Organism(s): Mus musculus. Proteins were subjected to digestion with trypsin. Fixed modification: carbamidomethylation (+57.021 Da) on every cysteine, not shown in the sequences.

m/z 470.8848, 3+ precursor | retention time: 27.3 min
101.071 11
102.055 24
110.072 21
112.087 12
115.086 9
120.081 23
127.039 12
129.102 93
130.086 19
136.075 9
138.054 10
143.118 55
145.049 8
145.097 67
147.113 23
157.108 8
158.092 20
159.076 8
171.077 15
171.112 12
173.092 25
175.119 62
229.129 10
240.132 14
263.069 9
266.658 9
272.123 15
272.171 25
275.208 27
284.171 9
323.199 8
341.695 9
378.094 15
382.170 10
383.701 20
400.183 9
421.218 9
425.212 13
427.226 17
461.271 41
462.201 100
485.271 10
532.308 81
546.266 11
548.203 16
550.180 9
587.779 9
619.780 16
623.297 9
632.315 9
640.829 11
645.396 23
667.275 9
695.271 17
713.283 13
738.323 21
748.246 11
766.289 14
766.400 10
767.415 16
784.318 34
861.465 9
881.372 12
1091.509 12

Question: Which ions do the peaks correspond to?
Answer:
- 147.113: y1
- 275.208: y2
- 461.271: y4
- 532.308: y5
- 266.658: y5^2+
- 645.396: y6
- 323.199: y6^2+
- 861.465: y8
- 1091.509: y10
- 546.266: y10^2+
- 619.780: y11^2+
- 173.092: b2
- 550.180: b5
- 129.102: y1-18
- 130.086: y1-17
- 587.779: y11-64^2+
- 748.246: b7-18
- 145.097: a2
- 378.094: M[Oxidation]DN[Deamidated] internal
- 102.055: immonium E

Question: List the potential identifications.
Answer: TAM[Oxidation]DN[Deamidated]SEIAGEKK - 98%

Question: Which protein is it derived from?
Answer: MICOS complex subunit Mic60 (Immt, Q8CAQ8), residues 257 to 269.

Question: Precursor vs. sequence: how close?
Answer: m/z (calc) = 470.8854; error = -1.3 ppm.

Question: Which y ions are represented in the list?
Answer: y1, y2, y4, y5, y6, y8, y10 and y11.